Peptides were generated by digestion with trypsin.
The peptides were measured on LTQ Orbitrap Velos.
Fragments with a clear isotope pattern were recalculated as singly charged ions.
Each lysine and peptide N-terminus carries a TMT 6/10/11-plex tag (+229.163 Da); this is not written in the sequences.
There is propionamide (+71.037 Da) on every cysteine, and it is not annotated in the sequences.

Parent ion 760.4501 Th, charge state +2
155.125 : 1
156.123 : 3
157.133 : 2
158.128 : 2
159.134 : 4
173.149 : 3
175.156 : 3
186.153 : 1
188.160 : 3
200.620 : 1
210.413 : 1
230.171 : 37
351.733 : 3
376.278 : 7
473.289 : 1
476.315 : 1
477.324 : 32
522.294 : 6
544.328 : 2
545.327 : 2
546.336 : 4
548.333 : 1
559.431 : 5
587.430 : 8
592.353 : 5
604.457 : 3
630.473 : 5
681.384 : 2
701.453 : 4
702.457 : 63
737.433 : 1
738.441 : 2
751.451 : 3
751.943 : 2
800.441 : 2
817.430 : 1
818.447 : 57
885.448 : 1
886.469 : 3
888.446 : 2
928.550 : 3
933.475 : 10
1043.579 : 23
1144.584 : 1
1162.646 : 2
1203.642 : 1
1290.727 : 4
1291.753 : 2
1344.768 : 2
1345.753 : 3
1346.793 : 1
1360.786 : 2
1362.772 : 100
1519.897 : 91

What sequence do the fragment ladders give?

Precursor m/z 760.4501, charge 2+, neutral mass 1518.886 Da.

We read the y series from the C-terminus, starting from water plus a proton (19.018):
y1 376.278: +357.260 = K(+229.16)
y2 477.324: +101.046 = T
y3 592.353: +115.029 = D
y5 818.447: +226.094 = possibly E + P (order not shown)
y6 933.475: +115.028 = D
Gap between the last y ion and the whole peptide (MH+): 586.42 = K(+229.16) with the terminal +229.16

From a start of one proton (1.007), the b ions read from the N-terminal end:
b1 587.430: +586.423 = K(+229.16) with the terminal +229.16
b2 702.457: +115.027 = D
b4 928.550: +226.093 = possibly E + P (order not shown)
b5 1043.579: +115.029 = D
From the final b ion to the full peptide (MH+, water subtracted): 458.30 = possibly K(+229.16) + T (order not shown)

So far the sequence reads KD{226.093}DTK, with masses in place of the unread parts.

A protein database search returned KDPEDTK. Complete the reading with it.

226.093 = PE (calculated 226.095)
Whole peptide: calculated 1518.886 Da, measured 1518.886.

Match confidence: almost certain, 99%
Fragment ions:
  230.171 intact tag
  376.278 y1
  477.324 y2
  522.294 b5++
  559.431 a1
  587.430 b1
  592.353 y3
  702.457 b2
  751.451 precursor-H2O++
  751.943 precursor-NH3++
  800.441 y5-H2O
  818.447 y5
  928.550 b4
  933.475 y6
  1043.579 b5
  1519.897 precursor